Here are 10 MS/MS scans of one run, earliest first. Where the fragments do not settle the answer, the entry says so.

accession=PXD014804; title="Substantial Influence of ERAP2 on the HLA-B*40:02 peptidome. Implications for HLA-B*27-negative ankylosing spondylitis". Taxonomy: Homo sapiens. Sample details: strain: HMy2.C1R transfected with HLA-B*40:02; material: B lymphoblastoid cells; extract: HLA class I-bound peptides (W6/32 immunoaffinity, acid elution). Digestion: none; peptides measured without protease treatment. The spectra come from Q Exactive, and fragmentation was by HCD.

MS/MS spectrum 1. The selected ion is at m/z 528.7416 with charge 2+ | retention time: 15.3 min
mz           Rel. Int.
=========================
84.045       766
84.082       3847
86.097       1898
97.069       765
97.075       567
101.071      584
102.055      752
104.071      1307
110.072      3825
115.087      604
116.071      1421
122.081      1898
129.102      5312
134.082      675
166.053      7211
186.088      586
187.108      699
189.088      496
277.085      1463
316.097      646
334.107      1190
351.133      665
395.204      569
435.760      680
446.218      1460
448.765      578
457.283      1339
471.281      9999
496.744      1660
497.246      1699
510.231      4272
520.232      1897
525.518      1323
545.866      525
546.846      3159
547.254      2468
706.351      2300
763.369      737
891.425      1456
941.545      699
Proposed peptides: {"KEHDPVGQM(+15.99)": "99%"}
Assigned peaks: 166.053: y1, 510.231: b4, 84.082: imm K-NH3, 110.072: imm H, 547.254: y5, 706.351: b6, 520.232: precursor-NH3 2+, 497.246: precursor-CH4SO 2+ iso1, 496.744: precursor-CH4SO 2+, 277.085: y2-NH3, 446.218: b8 2+, 891.425: b8, 334.107: y3-NH3, 84.045: imm E-H2O, 102.055: imm E, 763.369: b7, 351.133: y3, 101.071: imm Q, 395.204: b3

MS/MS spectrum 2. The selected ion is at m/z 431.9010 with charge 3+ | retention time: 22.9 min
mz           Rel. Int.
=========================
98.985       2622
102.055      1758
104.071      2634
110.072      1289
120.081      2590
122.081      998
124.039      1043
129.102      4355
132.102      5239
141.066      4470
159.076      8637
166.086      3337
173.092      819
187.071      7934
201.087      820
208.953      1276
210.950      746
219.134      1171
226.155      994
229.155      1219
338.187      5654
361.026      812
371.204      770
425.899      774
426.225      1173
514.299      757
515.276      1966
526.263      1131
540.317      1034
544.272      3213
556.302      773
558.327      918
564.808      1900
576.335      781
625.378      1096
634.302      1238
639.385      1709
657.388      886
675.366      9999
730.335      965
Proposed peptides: {"REKNSQASKVF": "60%"}
Assigned peaks: 166.086: y1, 120.081: imm F, 515.276: b9 2+, 564.808: b10 2+, 102.055: imm E, 426.225: precursor-NH3 3+, 425.899: precursor-H2O 3+, 556.302: b10-NH3 2+

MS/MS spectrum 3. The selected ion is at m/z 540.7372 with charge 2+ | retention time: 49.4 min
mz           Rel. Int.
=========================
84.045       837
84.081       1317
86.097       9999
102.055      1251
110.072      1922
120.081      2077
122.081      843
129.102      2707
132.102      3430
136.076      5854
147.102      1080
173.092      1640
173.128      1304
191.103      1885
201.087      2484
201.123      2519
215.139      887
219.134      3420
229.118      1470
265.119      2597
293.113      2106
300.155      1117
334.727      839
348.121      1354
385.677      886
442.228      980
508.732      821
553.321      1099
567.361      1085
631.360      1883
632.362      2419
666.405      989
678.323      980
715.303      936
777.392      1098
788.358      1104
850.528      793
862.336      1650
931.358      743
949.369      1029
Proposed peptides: no reliable match

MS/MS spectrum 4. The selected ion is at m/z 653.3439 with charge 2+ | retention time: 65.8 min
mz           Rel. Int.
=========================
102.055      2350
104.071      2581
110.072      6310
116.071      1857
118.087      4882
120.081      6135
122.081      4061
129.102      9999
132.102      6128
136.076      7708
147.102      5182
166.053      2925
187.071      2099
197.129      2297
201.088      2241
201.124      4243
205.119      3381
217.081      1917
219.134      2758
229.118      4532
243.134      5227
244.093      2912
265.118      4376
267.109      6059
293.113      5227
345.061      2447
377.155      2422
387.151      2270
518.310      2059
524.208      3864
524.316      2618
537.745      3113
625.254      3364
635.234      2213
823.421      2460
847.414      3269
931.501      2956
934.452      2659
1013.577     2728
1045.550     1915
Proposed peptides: {"YEIQRQINEL": "90%"}
Assigned peaks: 136.076: imm Y, 132.102: y1, 243.134: y2-H2O, 293.113: b2, 265.118: a2, 931.501: b7, 1013.577: y8, 102.055: imm E, 1045.550: b8

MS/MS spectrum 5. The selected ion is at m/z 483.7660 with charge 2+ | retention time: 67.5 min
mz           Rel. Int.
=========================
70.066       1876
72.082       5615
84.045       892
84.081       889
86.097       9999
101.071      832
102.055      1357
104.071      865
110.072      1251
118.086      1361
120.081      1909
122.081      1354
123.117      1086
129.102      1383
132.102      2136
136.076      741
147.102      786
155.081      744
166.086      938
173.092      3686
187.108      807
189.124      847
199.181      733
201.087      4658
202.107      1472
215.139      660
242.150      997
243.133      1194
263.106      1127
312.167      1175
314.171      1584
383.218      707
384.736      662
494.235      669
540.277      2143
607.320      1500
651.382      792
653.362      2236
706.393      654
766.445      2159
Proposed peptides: {"AELLLDHGV": "90%"}
Assigned peaks: 86.097: imm L/I, 72.082: imm V, 201.087: b2, 173.092: a2, 653.362: y6, 766.445: y7, 540.277: y5, 314.171: b3, 118.086: y1, 102.055: imm E, 110.072: imm H, 243.133: int EL, 312.167: y3, 84.045: imm E-H2O, 215.139: int EL-CO

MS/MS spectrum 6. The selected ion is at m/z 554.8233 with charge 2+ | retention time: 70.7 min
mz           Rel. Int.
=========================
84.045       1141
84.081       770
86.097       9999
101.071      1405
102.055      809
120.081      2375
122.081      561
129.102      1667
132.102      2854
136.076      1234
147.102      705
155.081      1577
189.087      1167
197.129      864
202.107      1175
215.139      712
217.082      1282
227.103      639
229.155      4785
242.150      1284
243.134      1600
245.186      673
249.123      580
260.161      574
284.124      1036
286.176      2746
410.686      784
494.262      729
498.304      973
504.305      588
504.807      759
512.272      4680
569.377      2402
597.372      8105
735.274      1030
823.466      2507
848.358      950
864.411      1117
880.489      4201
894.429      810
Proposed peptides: {"REVLVPEGPL": "95%"}
Assigned peaks: 86.097: imm L/I, 597.372: b5, 229.155: y2, 512.272: y5, 880.489: b8, 132.102: y1, 286.176: y3, 823.466: b7, 569.377: a5, 155.081: int GP, 84.045: imm E-H2O, 284.124: int PEG, 498.304: b4, 197.129: int VP, 102.055: imm E, 494.262: y5-H2O, 227.103: int PE

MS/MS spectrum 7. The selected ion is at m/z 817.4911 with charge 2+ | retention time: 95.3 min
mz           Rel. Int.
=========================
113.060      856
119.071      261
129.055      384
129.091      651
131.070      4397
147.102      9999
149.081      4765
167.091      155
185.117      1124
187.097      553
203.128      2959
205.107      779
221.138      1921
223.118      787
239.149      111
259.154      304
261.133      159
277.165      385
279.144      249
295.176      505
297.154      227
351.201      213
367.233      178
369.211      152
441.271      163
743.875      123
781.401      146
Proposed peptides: not identified

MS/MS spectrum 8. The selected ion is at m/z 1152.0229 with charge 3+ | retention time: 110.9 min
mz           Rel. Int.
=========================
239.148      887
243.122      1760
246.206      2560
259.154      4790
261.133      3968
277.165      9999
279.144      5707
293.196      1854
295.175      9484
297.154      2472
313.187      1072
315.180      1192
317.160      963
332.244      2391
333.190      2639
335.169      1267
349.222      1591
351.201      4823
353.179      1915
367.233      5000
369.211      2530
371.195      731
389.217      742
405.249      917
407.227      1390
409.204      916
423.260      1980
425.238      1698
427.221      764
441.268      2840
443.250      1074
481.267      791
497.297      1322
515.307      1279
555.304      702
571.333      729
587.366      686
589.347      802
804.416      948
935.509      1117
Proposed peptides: no reliable match

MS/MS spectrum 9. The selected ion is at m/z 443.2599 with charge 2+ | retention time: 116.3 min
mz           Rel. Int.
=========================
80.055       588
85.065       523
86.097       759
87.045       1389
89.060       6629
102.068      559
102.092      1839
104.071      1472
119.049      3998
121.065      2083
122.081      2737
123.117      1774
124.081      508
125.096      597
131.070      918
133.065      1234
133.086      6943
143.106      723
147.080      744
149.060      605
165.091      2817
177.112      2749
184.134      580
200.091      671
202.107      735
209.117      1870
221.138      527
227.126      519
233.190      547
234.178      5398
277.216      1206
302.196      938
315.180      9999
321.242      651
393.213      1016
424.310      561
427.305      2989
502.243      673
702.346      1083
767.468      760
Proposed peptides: not identified

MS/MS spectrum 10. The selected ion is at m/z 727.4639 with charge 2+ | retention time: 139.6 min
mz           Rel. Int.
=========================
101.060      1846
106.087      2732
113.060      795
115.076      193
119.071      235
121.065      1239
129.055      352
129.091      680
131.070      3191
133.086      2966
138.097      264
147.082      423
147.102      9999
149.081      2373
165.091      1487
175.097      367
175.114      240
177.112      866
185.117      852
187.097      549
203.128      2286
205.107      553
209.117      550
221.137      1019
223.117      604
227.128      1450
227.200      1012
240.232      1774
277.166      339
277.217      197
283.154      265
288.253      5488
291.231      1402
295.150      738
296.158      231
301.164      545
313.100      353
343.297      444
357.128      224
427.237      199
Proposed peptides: unassigned